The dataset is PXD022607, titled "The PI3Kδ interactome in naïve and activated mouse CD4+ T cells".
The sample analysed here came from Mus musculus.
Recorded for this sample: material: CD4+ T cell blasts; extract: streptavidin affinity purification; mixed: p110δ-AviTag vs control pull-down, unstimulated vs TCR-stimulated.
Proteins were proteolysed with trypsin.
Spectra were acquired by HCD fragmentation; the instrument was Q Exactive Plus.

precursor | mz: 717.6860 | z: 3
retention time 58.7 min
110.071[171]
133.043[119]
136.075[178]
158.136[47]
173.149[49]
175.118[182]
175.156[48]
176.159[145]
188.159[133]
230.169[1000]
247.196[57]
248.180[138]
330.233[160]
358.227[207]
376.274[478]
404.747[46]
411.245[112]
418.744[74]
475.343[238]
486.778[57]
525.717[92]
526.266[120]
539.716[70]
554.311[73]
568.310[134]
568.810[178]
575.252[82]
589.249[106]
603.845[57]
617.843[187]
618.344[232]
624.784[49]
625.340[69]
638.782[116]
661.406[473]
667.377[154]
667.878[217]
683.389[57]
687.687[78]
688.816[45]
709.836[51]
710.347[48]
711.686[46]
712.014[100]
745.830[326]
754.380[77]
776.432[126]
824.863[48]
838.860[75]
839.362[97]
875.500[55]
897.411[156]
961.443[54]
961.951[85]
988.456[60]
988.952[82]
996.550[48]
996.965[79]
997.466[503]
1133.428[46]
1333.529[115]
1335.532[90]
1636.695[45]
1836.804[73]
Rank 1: unidentified
Neutral mass: 2150.036 Da